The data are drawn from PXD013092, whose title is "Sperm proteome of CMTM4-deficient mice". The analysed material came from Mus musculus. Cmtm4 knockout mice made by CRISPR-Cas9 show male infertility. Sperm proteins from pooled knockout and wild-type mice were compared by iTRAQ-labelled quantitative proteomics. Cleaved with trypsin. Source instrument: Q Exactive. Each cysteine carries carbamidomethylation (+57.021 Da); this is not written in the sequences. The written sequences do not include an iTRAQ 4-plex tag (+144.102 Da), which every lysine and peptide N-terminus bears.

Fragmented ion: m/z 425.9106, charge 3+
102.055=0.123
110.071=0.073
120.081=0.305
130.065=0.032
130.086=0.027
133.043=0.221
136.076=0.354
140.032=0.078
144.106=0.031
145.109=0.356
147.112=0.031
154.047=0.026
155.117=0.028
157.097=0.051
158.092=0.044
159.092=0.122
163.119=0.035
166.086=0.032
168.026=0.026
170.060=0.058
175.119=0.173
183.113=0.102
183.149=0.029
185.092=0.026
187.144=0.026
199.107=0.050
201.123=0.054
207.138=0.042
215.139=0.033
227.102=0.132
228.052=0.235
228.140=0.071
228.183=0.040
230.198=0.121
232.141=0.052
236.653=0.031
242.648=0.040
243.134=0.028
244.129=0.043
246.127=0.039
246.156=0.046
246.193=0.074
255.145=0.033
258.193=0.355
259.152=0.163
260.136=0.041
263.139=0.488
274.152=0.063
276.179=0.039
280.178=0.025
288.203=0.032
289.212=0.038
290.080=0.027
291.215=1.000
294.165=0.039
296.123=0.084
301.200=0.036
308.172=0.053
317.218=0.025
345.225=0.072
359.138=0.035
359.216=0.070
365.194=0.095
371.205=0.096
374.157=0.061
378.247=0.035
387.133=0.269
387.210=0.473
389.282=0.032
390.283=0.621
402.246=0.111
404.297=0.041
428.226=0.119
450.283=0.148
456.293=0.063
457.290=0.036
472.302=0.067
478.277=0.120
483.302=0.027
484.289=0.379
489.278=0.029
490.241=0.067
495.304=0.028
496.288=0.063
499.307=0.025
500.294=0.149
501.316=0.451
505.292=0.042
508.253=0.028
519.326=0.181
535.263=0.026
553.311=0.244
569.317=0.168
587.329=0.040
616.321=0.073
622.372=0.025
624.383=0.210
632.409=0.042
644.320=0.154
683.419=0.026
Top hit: LPECLEVK, probability 99%
Chemical formula: C51[13C]6H98N12[15N]2O16S
Theoretical neutral mass: 1274.7148 Da
Precursor mass error: -3.8 ppm
Backbone bonds with an ion: 6 of 7
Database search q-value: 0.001
Measured neutral mass: 1274.710 Da
Peak labels:
291.215 → y1
390.283 → y2
519.326 → y3
632.409 → y4
258.193 → b1
484.289 → b3
644.320 → b4
501.316 → y3-H2O
230.198 → a1
456.293 → a3
616.321 → a4
387.133 → PEC internal
102.055 → imm E
133.043 → imm C(cam)
145.109 → cleaved tag